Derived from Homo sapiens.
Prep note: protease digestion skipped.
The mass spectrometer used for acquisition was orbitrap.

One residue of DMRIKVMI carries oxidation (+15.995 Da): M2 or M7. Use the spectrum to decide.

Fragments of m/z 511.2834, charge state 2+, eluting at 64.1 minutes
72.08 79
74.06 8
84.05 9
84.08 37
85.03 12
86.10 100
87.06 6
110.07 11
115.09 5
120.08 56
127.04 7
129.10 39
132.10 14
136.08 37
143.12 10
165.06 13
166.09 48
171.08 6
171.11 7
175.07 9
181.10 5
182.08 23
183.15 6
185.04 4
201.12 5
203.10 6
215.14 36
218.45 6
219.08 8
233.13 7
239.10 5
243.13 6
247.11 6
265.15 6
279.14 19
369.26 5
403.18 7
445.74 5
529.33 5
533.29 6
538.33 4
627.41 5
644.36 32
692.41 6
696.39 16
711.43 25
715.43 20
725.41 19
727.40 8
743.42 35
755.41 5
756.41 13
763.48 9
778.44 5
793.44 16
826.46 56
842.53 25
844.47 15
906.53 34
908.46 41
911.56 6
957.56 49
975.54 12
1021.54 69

Take y2+ at 279.14, b5+ at 644.36 and b6+ at 743.42: this evidence fits M7 and not M2. The modification is placed on M7, which gives DMRIKVM[Oxidation]I.

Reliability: confident
Annotated peaks: 72.08 Imm-V, 84.08 Imm-K-NH3, 86.10 Imm-L/I, 132.10 y1+, 215.14 y2-CH4SO+, 219.08 a2+, 279.14 y2+, 403.18 b3+, 445.74 b7++, 529.33 int MRIK, 644.36 b5+, 715.43 a6+, 725.41 b6-H2O+, 743.42 b6+, 826.46 b7-CH4SO+, 842.53 y7-CH4SO+, 906.53 y7+